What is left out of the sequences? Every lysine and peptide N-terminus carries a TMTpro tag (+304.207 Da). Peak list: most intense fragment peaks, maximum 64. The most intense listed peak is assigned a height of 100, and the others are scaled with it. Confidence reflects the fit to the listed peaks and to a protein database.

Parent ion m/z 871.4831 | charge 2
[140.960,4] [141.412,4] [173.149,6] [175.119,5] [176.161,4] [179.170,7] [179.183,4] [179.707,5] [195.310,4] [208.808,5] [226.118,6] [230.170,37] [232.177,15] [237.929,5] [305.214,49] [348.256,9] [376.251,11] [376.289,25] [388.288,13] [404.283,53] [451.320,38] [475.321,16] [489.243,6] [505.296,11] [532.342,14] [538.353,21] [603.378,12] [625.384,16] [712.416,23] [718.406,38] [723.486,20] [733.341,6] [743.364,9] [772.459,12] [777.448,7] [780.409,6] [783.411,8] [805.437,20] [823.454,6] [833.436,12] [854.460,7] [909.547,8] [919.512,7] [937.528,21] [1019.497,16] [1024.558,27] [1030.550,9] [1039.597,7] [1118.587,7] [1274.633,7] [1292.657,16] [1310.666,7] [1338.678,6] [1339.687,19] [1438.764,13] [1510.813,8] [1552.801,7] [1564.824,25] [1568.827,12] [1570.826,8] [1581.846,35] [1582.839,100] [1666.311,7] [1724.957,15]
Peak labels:
305.214  whole tag
376.289  a1+
404.283  b1+
451.320  y1+
475.321  b2+
532.342  b3+
538.353  y2+
603.378  b4+
625.384  y3+
712.416  y4+
718.406  b5+
777.448  a6+
805.437  b6+
823.454  y5-NH3+
919.512  y6-H2O+
937.528  y6+
1024.558  y7+
1030.550  b8+
1338.678  y11+
Possible sequences:
  VAGADSPQSSSK | near certain
Calculated monoisotopic mass: 1740.9503 Da | Mass error: +0.8 ppm | Matched intensity: 42% | Organism: Mus musculus | Peptide ends: one end was not made by the enzyme

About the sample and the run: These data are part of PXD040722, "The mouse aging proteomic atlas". Species sampled: Mus musculus. Experimental condition: strain: C57BL/6J; genotype: wild type; mixed in run: ages 6, 15, 24 and 30 months. The proteins were cleaved with trypsin. Note that the instrument was Orbitrap Fusion Lumos.